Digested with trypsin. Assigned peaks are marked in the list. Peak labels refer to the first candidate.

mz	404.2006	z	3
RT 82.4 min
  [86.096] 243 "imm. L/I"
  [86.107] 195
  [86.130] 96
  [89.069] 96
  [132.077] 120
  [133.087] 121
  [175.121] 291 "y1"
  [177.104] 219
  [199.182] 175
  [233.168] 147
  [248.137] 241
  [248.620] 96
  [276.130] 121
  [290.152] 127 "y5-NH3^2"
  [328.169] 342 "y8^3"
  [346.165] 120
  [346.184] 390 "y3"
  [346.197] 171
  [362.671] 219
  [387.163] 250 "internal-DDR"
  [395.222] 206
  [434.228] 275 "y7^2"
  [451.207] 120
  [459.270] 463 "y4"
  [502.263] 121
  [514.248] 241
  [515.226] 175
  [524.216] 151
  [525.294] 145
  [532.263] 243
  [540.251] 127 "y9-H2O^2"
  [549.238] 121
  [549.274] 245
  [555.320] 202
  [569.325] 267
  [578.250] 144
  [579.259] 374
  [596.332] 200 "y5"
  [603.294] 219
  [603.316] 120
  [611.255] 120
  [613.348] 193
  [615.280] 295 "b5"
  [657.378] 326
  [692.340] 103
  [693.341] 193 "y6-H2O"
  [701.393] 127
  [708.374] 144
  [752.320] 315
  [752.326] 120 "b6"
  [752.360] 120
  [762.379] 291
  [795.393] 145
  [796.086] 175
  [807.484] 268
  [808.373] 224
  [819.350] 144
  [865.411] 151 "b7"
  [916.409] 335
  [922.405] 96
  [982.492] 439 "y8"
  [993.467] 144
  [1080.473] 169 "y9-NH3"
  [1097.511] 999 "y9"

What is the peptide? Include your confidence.
IDDRDHLGNR 0.99